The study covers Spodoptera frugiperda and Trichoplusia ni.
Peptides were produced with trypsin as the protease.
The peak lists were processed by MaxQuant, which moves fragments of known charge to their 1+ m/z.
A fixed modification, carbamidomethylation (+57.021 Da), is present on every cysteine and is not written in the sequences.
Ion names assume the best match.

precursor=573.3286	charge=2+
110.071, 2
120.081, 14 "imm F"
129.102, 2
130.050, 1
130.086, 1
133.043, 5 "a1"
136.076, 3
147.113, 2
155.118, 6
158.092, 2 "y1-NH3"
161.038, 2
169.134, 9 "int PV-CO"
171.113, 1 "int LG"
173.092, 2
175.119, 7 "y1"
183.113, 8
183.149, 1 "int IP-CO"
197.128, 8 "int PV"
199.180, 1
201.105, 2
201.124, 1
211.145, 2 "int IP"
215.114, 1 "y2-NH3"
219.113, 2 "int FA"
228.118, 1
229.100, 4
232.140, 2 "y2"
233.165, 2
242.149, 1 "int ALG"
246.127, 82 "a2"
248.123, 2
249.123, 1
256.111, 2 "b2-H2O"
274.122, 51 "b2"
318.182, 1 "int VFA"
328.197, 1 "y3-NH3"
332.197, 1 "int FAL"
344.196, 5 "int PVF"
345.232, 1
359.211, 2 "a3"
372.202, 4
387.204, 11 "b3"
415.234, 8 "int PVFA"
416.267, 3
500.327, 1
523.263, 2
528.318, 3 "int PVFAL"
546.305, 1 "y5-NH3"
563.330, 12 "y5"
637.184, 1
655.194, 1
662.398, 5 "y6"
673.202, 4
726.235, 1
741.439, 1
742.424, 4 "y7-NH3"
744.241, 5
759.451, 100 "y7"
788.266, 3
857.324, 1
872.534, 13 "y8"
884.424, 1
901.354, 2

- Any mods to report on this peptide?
  No reportable modification.

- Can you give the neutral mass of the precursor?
  That works out to 1144.643 Da: (m/z − 1.00728) × 2.

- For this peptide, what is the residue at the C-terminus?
  R = arginine.

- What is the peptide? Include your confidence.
  CLIPVFALGR [99%]

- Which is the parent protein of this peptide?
  SFRICE_006707 (SFRICE_006707, A0A2H1VQI7, Spodoptera frugiperda), residues 244 to 253; the same sequence is also encoded elsewhere (other genes: 2).

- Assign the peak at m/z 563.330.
  Ion y5 is the peak at m/z 563.330: the last 5 residues (FALGR), charge 1+.